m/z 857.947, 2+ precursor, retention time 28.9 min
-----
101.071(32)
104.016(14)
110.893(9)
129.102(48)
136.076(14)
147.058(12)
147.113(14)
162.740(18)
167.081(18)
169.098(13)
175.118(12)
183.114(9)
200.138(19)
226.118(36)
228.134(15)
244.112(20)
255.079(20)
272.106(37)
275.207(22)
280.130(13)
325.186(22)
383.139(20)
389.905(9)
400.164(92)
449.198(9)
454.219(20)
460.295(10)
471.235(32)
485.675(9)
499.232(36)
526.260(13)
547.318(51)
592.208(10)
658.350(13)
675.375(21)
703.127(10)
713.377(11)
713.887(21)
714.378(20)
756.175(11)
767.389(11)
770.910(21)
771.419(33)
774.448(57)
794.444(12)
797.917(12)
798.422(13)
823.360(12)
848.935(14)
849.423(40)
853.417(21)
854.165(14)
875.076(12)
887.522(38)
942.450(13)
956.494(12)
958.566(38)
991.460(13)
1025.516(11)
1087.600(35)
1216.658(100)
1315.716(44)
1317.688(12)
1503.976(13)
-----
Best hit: C[Propionamide]PQVEEAIVQSGQKK
Estimated probability: 90%
Runners-up: none in contention
Modifications: propionamide on C1
Calculated monoisotopic mass: 1713.8720 Da
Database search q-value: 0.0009
From protein: Guanine nucleotide-binding protein-like 3 (GNL3, Q9BVP2)
Protein positions: 158-172
Organism: Homo sapiens
Precursor neutral mass: 1713.879 Da
Order taken from the database: S11-Q13
Fragment ions:
-----
101.071(32) = Imm-Q
104.016(14) = none
110.893(9) = none
129.102(48) = y(1)-H2O+
136.076(14) = none
147.058(12) = a(1)+
147.113(14) = y(1)+
162.740(18) = none
167.081(18) = none
169.098(13) = none
175.118(12) = none
183.114(9) = none
200.138(19) = QV-CO internal
226.118(36) = PQ internal
228.134(15) = QV internal
244.112(20) = a(2)+
255.079(20) = none
272.106(37) = b(2)+
275.207(22) = y(2)+
280.130(13) = none
325.186(22) = PQV internal
383.139(20) = b(3)-NH3+
389.905(9) = none
400.164(92) = b(3)+
449.198(9) = none
454.219(20) = none
460.295(10) = none
471.235(32) = a(4)+
485.675(9) = none
499.232(36) = b(4)+
526.260(13) = none
547.318(51) = y(5)+
592.208(10) = none
658.350(13) = y(6)-NH3+
675.375(21) = y(6)+
703.127(10) = none
713.377(11) = y(13)-H2O++
713.887(21) = y(13)-NH3++
714.378(20) = none
756.175(11) = none
767.389(11) = none
770.910(21) = y(14)++
771.419(33) = y(14)++ isotope
774.448(57) = y(7)+
794.444(12) = none
797.917(12) = none
798.422(13) = none
823.360(12) = none
848.935(14) = precursor-H2O++
849.423(40) = precursor-NH3++
853.417(21) = none
854.165(14) = none
875.076(12) = none
887.522(38) = y(8)+
942.450(13) = none
956.494(12) = none
958.566(38) = y(9)+
991.460(13) = none
1025.516(11) = none
1087.600(35) = y(10)+
1216.658(100) = y(11)+
1315.716(44) = y(12)+
1317.688(12) = none
1503.976(13) = none
-----

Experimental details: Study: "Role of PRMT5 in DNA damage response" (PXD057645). The sample material stems from Homo sapiens. The protease used was trypsin. Spectra were acquired by HCD fragmentation; the instrument was Orbitrap Exploris 240.